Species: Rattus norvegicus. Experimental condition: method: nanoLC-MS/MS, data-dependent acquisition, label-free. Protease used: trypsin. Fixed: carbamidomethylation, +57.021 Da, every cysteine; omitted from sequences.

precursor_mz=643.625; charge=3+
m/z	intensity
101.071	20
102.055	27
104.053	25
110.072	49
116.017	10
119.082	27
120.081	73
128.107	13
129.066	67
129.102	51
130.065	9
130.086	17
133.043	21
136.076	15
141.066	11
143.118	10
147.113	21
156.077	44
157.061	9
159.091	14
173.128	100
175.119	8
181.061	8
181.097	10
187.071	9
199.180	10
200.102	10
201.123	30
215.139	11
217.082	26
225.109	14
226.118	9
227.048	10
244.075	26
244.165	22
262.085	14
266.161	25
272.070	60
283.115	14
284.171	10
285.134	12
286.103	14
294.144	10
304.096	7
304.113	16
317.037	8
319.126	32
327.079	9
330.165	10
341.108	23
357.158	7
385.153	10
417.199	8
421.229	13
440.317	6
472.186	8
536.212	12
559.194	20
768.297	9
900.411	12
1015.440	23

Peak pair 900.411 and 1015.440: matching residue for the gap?
It works out to 115.029, which fits aspartate (D) (residue mass 115.027).

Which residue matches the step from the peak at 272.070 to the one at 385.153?
The residue matching the gap of 113.083 is leucine or isoleucine (L/I), residue mass 113.084.

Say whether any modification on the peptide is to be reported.
Yes, it bears cyclisation to pyroglutamate on the N-terminus.

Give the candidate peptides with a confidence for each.
* (pyro)-QCLSSELLDACTFHKH [99%]

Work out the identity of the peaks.
imm F 120.081 | b2 272.070 | imm H 110.072 | y1 156.077 | imm E 102.055 | a2 244.075 | y2-H2O 266.161 | y8 1015.440 | imm C(cam) 133.043 | imm Q 101.071 | int(SSE) 304.113 | int(SSE-H2O) 286.103 | y3 421.229 | y7 900.411 | b3 385.153 | int(SEL) 330.165 | y2 284.171 | int(LSSE) 417.199 | b4 472.186 | a3 357.158

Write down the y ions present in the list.
y1, y2, y3, y7 and y8.